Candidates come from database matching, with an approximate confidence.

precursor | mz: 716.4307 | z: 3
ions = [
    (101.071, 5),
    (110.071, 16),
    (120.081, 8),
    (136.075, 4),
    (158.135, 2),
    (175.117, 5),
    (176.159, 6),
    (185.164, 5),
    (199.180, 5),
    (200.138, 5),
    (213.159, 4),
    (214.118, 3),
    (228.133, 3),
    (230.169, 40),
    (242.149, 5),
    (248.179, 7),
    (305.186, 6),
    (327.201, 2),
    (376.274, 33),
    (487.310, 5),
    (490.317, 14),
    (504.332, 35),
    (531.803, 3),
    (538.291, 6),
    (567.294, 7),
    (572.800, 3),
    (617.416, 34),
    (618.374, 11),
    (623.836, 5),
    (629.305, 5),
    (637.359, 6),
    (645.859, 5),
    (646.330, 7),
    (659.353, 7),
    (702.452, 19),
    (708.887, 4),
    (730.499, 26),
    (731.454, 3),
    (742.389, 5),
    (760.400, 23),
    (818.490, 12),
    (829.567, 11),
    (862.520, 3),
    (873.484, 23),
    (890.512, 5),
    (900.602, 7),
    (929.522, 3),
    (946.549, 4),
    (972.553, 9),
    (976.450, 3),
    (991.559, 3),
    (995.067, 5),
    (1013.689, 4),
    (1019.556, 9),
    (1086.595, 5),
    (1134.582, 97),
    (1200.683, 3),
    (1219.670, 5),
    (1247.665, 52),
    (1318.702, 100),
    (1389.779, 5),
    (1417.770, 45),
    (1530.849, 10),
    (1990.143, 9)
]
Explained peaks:
376.27,y1 +K[+229.1629]
504.33,y2 +Q
617.42,y3 +I
730.50,y4 +I
829.57,y5 +V
900.60,y6 +A
1013.69,y7 +L
702.45,b2 +[+229.1629]-K[+229.1629]D
890.51,b4 +GM
1019.56,b5 +E
1134.58,b6 +D
1247.67,b7 +L
1318.70,b8 +A
1417.77,b9 +V
1530.85,b10 +I
487.31,y2-NH3
873.48,b4-NH3
862.52,a4
991.56,a5
1219.67,a7
1389.78,a9
185.16,int. VI-CO
213.16,int. VI
242.15,int. IQ
101.07,imm(Q)
230.17,cleaved tag
Top candidate: [+229.1629]-K[+229.1629]DGMEDLAVIIQK[+229.1629]
Confidence in the match: 99%
Not ruled out: n/a
Matched intensity: 71%; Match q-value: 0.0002; Organism: Nematostella vectensis; Order not shown by the fragments: K1-D2, G3-M4

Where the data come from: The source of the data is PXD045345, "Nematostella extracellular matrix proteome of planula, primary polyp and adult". The sample derives from Nematostella vectensis. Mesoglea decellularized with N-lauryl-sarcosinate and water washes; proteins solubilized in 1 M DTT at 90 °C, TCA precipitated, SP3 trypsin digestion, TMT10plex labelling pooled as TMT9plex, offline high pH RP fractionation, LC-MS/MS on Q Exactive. Digestion: trypsin. The mass spectrometer was Q Exactive.